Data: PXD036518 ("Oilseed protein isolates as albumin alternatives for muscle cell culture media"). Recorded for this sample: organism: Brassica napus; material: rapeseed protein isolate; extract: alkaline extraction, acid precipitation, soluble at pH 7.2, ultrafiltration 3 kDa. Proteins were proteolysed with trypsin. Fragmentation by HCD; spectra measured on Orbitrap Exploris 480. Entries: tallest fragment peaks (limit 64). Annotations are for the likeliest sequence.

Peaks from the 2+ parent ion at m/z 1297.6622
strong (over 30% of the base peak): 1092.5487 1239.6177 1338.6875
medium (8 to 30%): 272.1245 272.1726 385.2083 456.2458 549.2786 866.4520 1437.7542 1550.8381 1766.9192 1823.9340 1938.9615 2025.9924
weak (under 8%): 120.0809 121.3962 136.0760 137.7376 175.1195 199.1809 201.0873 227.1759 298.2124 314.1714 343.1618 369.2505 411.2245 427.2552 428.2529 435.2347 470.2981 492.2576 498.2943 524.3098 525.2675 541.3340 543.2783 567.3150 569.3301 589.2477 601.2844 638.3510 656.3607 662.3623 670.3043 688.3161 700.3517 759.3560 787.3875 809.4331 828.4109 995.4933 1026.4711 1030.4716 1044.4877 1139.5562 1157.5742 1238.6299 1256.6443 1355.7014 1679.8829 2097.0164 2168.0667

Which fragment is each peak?
120.0809 -> imm. F, 136.0760 -> imm. Y, 175.1195 -> y1, 199.1809 -> a2, 201.0873 -> internal AE, 227.1759 -> b2, 272.1245 -> internal AEA, 272.1726 -> y2, 298.2124 -> b3, 314.1714 -> internal IAE, 343.1618 -> internal AEAA, 385.2083 -> internal IAEA, 427.2552 -> b4, 435.2347 -> y3, 470.2981 -> a5, 492.2576 -> y4, 498.2943 -> b5, 541.3340 -> a6, 549.2786 -> y5, 569.3301 -> b6, 638.3510 -> b7-18, 656.3607 -> b7, 662.3623 -> y6, 809.4331 -> y7, 828.4109 -> b9, 866.4520 -> y8, 995.4933 -> y9, 1026.4711 -> b11-18, 1044.4877 -> b11, 1092.5487 -> y10, 1139.5562 -> b12-18, 1157.5742 -> b12, 1238.6299 -> b13-18, 1239.6177 -> y11, 1256.6443 -> b13, 1338.6875 -> y12, 1355.7014 -> b14, 1437.7542 -> y13, 1550.8381 -> y14, 1679.8829 -> y15, 1766.9192 -> y16, 1823.9340 -> y17, 1938.9615 -> y18, 2025.9924 -> y19, 2097.0164 -> y20, 2168.0667 -> y21

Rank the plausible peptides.
1) LIAEAASN[+0.9840]GSELVVFPEGFIGGYPR (0.99)

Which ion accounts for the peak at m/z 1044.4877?
Peak m/z 1044.4877 -> b11: the first 11 residues (LIAEAASNGSE), charge 1+.